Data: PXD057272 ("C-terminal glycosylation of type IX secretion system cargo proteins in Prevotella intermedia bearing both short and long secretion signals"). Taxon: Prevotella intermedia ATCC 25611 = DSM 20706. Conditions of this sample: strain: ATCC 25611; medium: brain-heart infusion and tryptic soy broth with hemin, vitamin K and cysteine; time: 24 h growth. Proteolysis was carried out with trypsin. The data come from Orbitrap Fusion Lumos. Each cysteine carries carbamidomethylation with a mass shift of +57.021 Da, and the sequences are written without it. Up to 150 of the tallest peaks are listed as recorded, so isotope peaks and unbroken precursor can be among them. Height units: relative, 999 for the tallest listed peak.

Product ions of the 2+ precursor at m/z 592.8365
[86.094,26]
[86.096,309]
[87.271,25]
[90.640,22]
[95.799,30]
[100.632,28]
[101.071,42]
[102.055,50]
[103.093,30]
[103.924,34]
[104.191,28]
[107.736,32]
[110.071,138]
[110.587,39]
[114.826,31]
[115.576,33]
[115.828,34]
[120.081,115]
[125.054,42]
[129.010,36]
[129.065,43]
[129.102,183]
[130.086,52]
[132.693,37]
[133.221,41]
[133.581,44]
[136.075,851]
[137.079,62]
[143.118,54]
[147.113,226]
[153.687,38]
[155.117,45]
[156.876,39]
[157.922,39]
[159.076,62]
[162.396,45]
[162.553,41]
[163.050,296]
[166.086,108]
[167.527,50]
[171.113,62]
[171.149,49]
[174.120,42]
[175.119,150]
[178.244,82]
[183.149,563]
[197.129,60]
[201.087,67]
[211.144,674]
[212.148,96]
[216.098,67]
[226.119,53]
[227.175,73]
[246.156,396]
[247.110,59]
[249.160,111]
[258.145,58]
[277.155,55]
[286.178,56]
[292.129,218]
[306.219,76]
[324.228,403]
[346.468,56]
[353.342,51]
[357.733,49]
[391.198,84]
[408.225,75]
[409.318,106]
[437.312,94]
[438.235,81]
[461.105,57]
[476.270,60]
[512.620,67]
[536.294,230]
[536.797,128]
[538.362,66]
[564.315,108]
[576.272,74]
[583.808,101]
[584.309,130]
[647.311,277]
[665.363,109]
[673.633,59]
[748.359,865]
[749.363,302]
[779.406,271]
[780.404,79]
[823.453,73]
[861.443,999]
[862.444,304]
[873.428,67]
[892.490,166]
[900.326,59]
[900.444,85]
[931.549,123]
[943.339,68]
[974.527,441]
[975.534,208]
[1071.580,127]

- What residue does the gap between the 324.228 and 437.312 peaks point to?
  Observed 113.084, residue mass 113.084, matched to leucine or isoleucine (L/I).

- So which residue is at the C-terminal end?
  Arginine, symbol R.

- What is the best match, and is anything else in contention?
  LPILTANTDAR (0.99)

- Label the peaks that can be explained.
  175.119 = y1 +R | 246.156 = y2 +A | 576.272 = y5 +NTD | 647.311 = y6 +A | 748.359 = y7 +T | 861.443 = y8 +L | 974.527 = y9 +I | 1071.580 = y10 +P | 536.294 = y10^2+ | 211.144 = b2 +LP | 324.228 = b3 +I | 437.312 = b4 +L | 538.362 = b5 +T | 306.219 = b3-H2O | 183.149 = a2 | 409.318 = a4 | 216.098 = int. NT | 227.175 = int. IL | 286.178 = int. LTA | 86.096 = L/I immonium | 212.148 = b2 isotope | 536.797 = y10^2+ isotope | 749.363 = y7 isotope | 862.444 = y8 isotope | 975.534 = y9 isotope

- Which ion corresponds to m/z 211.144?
  At m/z 211.144: b2, corresponding to the first 2 residues (LP), charge 1+.

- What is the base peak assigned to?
  The ion observed at m/z 861.443 is y8. It represents the last 8 residues (LTANTDAR), charge 1+.

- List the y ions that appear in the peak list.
  y1, y2, y5, y6, y7, y8, y9 and y10.